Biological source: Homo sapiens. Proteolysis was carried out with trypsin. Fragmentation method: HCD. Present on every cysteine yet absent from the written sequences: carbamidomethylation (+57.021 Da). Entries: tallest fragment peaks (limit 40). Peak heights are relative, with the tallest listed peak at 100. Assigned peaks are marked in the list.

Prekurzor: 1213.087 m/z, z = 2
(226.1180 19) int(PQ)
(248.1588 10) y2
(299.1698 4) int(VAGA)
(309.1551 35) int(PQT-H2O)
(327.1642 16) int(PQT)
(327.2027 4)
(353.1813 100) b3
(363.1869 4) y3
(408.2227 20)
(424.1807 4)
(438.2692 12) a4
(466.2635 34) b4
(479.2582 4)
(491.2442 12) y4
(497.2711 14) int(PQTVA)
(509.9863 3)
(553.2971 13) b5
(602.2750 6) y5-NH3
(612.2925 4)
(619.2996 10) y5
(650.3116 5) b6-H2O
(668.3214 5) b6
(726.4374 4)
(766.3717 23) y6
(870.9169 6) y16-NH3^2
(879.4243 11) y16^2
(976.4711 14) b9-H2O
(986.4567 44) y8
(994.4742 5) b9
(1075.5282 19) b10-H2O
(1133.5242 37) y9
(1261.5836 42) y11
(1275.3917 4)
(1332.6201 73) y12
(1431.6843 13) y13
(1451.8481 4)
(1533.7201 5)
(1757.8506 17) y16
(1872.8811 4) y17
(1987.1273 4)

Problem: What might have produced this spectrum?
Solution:
1. [Gln->pyro-Glu]-QLQLSDPQTVAGAFGYFQQDTK 99%

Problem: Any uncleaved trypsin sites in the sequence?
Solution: No missed sites.